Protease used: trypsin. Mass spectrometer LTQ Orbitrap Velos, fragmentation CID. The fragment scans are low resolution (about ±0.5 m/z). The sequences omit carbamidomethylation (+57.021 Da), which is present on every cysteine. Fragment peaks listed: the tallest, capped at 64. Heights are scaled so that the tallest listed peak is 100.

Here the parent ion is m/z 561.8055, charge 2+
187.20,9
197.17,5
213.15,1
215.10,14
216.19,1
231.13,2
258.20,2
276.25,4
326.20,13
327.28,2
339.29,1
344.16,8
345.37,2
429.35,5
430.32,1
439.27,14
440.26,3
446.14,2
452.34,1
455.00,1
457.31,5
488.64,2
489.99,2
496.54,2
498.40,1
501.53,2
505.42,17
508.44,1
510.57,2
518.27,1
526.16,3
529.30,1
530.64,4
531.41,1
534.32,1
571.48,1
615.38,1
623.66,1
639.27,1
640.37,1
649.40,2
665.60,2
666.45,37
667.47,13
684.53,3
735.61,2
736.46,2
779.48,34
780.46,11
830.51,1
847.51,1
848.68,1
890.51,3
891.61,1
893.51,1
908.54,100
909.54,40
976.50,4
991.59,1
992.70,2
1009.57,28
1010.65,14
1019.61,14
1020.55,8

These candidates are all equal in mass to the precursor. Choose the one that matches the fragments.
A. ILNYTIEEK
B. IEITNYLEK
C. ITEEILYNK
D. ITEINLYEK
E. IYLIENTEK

Final answer: D, ITEINLYEK. b and y ions matched: 6 for A, 9 for B, 9 for C, 15 for D and 5 for E.

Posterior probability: 99%
Assignments: 276.25 [y_2], 439.27 [y_3], 666.45 [y_5], 779.48 [y_6], 908.54 [y_7], 1009.57 [y_8], 505.42 [y_8++], 215.10 [b_2], 344.16 [b_3], 457.31 [b_4], 684.53 [b_6], 976.50 [b_8], 258.20 [y_2-H2O], 890.51 [y_7-H2O], 197.17 [b_2-H2O], 326.20 [b_3-H2O], 187.20 [a_2], 429.35 [a_4], 440.26 [y_3 iso1], 667.47 [y_5 iso1], 780.46 [y_6 iso1], 891.61 [y_7-H2O iso1], 909.54 [y_7 iso1], 1010.65 [y_8 iso1]